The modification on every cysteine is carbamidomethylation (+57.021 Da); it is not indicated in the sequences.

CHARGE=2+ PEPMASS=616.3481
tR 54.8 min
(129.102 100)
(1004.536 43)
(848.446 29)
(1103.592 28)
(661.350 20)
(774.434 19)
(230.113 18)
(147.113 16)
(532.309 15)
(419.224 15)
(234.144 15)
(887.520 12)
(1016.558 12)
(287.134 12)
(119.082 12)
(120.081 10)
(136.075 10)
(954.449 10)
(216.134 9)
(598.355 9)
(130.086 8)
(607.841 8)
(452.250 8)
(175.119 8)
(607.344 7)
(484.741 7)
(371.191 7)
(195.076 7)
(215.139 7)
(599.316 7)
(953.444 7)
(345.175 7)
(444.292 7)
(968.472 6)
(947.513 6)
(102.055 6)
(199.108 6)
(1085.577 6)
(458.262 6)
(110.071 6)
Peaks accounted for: 147.113 [y1] | 234.144 [y2] | 419.224 [y4] | 532.309 [y5] | 661.350 [y6] | 774.434 [y7] | 887.520 [y8] | 1016.558 [y9] | 1103.592 [y10] | 216.134 [b2] | 345.175 [b3] | 458.262 [b4] | 1085.577 [b10] | 129.102 [y1-H2O] | 130.086 [y1-NH3] | 199.108 [b2-NH3] | 607.344 [parent-H2O^2] | 102.055 [imm(E)] | 607.841 [parent-H2O^2 iso1]
Putative IDs: {"KSELIELGQSK": "very high, 99%"}
Mods: none
Molecular formula: C53H94N14O19
Calculated mass: 1230.6820 Da
Intensity explained: 57%
Bonds covered: 9 of 10
Protein's organism: Homo sapiens
Measured neutral mass: 1230.682 Da

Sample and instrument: The specimen is from Homo sapiens. Sample conditions: material: ejaculated spermatozoa. Proteins were proteolysed with trypsin. The fragmentation method was HCD.